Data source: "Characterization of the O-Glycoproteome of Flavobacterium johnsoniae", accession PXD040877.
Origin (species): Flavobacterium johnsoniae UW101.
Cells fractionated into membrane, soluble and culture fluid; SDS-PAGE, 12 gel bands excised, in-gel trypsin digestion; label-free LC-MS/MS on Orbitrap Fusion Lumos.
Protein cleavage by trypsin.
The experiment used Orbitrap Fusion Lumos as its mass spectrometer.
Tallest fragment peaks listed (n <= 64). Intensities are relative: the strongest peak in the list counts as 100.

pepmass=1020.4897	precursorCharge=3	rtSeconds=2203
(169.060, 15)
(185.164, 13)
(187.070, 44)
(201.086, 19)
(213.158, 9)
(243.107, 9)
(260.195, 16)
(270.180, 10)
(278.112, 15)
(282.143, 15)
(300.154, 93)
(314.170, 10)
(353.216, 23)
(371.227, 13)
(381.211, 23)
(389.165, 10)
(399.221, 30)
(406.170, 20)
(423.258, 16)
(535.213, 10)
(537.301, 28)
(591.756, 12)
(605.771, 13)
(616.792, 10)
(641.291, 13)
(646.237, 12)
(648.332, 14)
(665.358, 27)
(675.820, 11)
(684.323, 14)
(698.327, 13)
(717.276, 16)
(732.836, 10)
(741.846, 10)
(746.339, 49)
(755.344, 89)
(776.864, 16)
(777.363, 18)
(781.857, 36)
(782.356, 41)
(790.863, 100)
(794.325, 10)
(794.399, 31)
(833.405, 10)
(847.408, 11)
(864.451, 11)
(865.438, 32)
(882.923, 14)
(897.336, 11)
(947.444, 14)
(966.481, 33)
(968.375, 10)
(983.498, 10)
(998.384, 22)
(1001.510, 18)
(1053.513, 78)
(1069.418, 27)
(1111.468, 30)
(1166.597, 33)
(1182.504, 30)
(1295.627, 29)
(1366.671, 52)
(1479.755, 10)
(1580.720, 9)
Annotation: 260.195 is y2+ +LK; 423.258 is y3+ +Y; 537.301 is y4+ +N; 665.358 is y5+ +Q; 794.399 is y6+ +E; 865.438 is y7+ +A; 966.481 is y8+ +T; 1053.513 is y9+ +S; 1166.597 is y10+ +L; 1366.671 is y12+ +AE; 1479.755 is y13+ +I; 187.070 is b2+ +EG; 300.154 is b3+ +L; 399.221 is b4+ +V; 864.451 is b8+; 1001.510 is b9+ +H; 616.792 is b11++ +C[Propionamide]G; 698.327 is b12++ +Y; 755.344 is b13++ +N; 1580.720 is b14+ +A; 790.863 is b14++; 847.408 is b15++ +I; 882.923 is b16++ +A; 947.444 is b17++ +E; 169.060 is b2-H2O+; 282.143 is b3-H2O+; 381.211 is b4-H2O+; 983.498 is b9-H2O+; 746.339 is b13-H2O++; 781.857 is b14-H2O++; 782.356 is b14-NH3++; 371.227 is a4+; 185.164 is internal-LV-CO; 201.086 is internal-AE; 213.158 is internal-LV; 243.107 is internal-QN; 270.180 is internal-GLV; 278.112 is internal-YN; 314.170 is internal-IAE; 389.165 is internal-NHH; 406.170 is internal-QNY; 535.213 is internal-EQNY
Likeliest peptide: EGLVLTNHHC[Propionamide]GYNAIAELSTAEQNYLK
Certainty: 75%
Competing matches: another sequence or form, probability 25%
Precursor neutral mass: 3058.447 Da